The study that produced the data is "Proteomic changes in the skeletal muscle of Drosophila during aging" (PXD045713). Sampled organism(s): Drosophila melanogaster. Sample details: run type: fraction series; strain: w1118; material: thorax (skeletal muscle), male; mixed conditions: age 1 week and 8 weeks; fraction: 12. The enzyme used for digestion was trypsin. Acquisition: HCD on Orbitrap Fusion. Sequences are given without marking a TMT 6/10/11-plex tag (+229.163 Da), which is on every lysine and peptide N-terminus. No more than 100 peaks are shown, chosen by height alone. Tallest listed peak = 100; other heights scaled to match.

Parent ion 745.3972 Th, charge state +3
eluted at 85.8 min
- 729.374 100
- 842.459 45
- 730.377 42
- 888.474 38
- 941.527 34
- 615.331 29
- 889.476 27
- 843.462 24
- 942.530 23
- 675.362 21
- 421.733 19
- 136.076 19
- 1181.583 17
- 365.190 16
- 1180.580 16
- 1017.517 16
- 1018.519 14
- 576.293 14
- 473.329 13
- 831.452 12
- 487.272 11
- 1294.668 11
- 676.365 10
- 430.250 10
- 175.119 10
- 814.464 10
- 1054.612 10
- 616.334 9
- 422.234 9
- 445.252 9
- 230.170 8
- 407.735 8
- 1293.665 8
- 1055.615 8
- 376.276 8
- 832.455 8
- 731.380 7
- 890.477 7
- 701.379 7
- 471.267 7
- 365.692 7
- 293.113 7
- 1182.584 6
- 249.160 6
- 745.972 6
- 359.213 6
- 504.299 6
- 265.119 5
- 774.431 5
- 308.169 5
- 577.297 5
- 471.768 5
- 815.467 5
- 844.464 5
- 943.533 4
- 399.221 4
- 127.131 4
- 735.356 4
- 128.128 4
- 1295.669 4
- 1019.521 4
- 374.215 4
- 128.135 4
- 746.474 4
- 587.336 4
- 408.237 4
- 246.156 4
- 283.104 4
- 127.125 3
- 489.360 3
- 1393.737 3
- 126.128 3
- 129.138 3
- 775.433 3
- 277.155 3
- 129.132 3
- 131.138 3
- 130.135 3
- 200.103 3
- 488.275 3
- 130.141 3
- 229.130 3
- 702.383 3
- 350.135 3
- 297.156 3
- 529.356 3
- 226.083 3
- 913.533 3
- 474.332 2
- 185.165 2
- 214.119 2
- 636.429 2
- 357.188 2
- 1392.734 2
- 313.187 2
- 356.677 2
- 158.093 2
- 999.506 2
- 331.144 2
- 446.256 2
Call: EAGQNIVIYEGGVVMAQAR
Confidence in the match: 99%
Not ruled out: none
PTMs: only the fixed ones
Chemical formula: C94[13C]4H161N26[15N]O30S
Monoisotopic mass: 2233.1728 Da
Error: -1.4 ppm
Bond coverage: 18 of 18
Taxon: Drosophila melanogaster
Measured neutral mass: 2233.170 Da
Stretches of unproven order: none
Marked peaks: b5 729.374, b6 842.459, b5 M+1 730.377, y9 888.474, b7 941.527, b4 615.331, y9 M+1 889.476, b6 M+1 843.462, b7 M+1 942.530, y6 675.362, imm Y 136.076, y11 M+1 1181.583, y11 1180.580, y10 1017.517, y10 M+1 1018.519, y5 576.293, y8 831.452, b3 487.272, y12 M+1 1294.668, y6 M+1 676.365, b2 430.250, y1 175.119, a6 814.464, b8 1054.612, b4 M+1 616.334, y4 445.252, cleaved tag 230.170, y12 1293.665, b8 M+1 1055.615, y8 M+1 832.455, b5 M+2 731.380, y9 M+2 890.477, a5 701.379, YE internal 293.113, y11 M+2 1182.584, IY-CO internal 249.160, b1 359.213, YE-CO internal 265.119, y7 774.431, y5 M+1 577.297, a6 M+1 815.467, b6 M+2 844.464, b7 M+2 943.533, tag reporter 127.131, tag reporter 128.128, y12 M+2 1295.669, y10 M+2 1019.521, y3 374.215, tag reporter 128.135, a4 587.336, y2 246.156, tag reporter 127.125, y13 M+1 1393.737, tag reporter 126.128, tag reporter 129.138, y7 M+1 775.433, IY internal 277.155, tag reporter 129.132, tag reporter 131.138, tag reporter 130.135, AQ internal 200.103, b3 M+1 488.275, tag reporter 130.141, y2-NH3 229.130, a5 M+1 702.383, YEG internal 350.135, a7 913.533, GGV internal 214.119, y3-NH3 357.188, y13 1392.734, GGVV internal 313.187, y1-NH3 158.093, y10-H2O 999.506, MAQ internal 331.144, y4 M+1 446.256